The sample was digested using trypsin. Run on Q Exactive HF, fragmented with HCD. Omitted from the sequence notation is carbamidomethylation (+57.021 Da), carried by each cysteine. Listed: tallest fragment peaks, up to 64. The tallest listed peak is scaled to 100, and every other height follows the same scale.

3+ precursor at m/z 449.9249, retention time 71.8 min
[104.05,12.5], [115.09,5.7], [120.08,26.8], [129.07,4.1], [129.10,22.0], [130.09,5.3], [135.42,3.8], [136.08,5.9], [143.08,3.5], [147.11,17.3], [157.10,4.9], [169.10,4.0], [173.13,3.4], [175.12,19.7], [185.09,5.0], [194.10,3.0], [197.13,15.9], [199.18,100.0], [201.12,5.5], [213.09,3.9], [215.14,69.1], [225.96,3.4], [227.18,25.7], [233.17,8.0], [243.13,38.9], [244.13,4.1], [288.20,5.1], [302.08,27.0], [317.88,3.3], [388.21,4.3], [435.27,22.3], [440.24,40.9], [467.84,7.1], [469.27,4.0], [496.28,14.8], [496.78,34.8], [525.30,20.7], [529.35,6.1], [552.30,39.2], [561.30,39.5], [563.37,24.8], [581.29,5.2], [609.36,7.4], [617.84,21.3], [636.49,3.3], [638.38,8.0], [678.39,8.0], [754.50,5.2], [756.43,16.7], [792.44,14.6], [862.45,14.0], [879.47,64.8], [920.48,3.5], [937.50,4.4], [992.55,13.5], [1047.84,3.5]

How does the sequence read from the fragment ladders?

Precursor: m/z 449.9249; charge: 3+; neutral mass: 1346.753 Da.

y ladder, read from the C-terminal end, beginning with water plus a proton (19.018):
y1 175.12: +156.10 = R
y2 288.20: +113.08 = L/I
y3 435.27: +147.07 = F
y4 563.37: +128.10 = K
y5 678.39: +115.02 = D
y6 792.44: +114.05 = N
y7 879.47: +87.03 = S
y8 992.55: +113.08 = L/I
MH+ exceeds the last y ion by 355.21, corresponding to an open gap

Reading, N- to C-terminus: [355.21 Da]LSNDKFLR (unresolved stretches are given as masses). L is written for L/I.

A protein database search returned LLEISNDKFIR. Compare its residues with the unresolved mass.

- LLE: calculated 355.211, observed 355.21
Total: 1346.756 Da calculated, 1346.753 Da from the precursor.

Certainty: confident, 99%
Fragment assignments: a2 199.18, internal-LE-CO 215.14, y7 879.47, y7^2 440.24, y9^2 561.30, y9-H2O^2 552.30, internal-LE 243.13, y8^2 496.78, immonium F 120.08, b2 227.18, y4 563.37, y3 435.27, y10^2 617.84, y1 175.12, y6 792.44, y7-NH3 862.45, y8 992.55, y5 678.39, internal-IS 201.12, y2 288.20, y6-NH3^2 388.21, internal-IS-CO 173.13